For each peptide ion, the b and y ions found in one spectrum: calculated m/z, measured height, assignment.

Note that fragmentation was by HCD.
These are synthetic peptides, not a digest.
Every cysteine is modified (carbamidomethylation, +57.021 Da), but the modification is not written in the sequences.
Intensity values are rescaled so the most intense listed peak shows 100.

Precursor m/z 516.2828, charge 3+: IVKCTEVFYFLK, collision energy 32
147.113	28	y1
213.160	16	b2
260.197	36	y2
285.668	1	y4^2
341.255	1	b3
359.202	7	y5^2
366.191	8	b6^2
407.265	43	y3
501.285	4	b4
570.329	62	y4
602.333	6	b5
667.844	37	y10^2
717.397	100	y5
731.376	30	b6
816.465	40	y6
830.444	8	b7
945.508	9	y7
977.512	1	b8
1046.556	14	y8
1206.586	27	y9

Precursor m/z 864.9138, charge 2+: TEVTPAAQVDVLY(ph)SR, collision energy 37
175.119	9	y1
231.098	100	b2
262.151	7	y2
330.166	26	b3
431.214	11	b4
505.181	16	y3
618.265	23	y4
649.811	14	y11^2
700.334	3	y12^2
717.333	53	y5
832.360	50	y6
931.428	47	y7
1059.487	3	y8
1130.524	36	y9
1201.561	26	y10
1298.614	81	y11
1399.662	7	y12
1498.730	3	y13

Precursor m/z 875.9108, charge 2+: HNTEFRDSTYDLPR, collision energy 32
175.119	18	y1
252.109	16	b2
272.172	15	y2
385.256	100	y3
482.199	7	b4
635.315	13	y10^2
683.787	16	b11^2
740.329	5	b12^2
750.360	4	y12^2
785.369	4	b6
851.426	16	y7
900.396	12	b7
966.453	7	y8
1269.622	6	y10
1366.566	84	b11
1479.650	9	b12

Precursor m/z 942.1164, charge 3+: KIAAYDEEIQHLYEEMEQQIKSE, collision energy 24
242.186	40	b2
363.187	100	y3
476.271	20	y4
649.822	60	b11^2
706.364	100	b12^2
787.896	40	b13^2
832.385	20	y13^2
852.417	40	b14^2
916.939	40	b15^2
1046.980	40	b17^2
1111.010	20	b18^2
1175.039	40	b19^2
1231.581	60	b20^2
1292.081	60	y21^2

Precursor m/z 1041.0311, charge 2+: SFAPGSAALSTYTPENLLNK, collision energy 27
147.113	3	y1
235.108	12	b2
261.156	9	y2
306.145	7	b3
374.240	6	y3
460.219	2	b5
487.324	4	y4
547.251	3	b6
601.367	4	y5
618.288	6	b7
689.325	10	b8
802.409	10	b9
811.425	2	y15^2
827.462	37	y7
888.462	100	y17^2
923.981	17	y18^2
928.510	21	y8
990.489	2	b11
1091.573	16	y9
1153.552	1	b12
1192.621	18	y10
1254.600	3	b13
1279.653	39	y11
1392.737	16	y12
1463.774	14	y13
1534.811	6	y14
1621.843	2	y15
1678.865	2	y16
1775.917	6	y17

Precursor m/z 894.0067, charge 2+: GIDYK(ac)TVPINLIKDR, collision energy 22
175.119	6	y1
286.140	4	b3
418.241	4	y3
449.203	6	b4
619.309	16	b5
669.909	6	y11^2
720.356	10	b6
751.440	44	y12^2
808.954	34	y13^2
819.425	18	b7
968.589	100	y8
1067.657	19	y9
1168.705	41	y10
1338.810	4	y11

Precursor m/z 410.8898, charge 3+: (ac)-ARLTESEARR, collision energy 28
166.114	1	y2^2
175.119	28	y1
201.632	100	y3^2
242.648	1	b4^2
266.154	2	y4^2
270.156	10	b2
309.670	64	y5^2
331.220	1	y2
374.191	5	y6^2
383.240	8	b3
402.257	5	y3
424.715	26	y7^2
481.257	33	y8^2
484.288	14	b4
528.775	14	b9^2
531.300	1	y4
559.307	2	y9^2
613.330	30	b5
618.332	1	y5
700.362	5	b6
829.405	21	b7
900.442	1	b8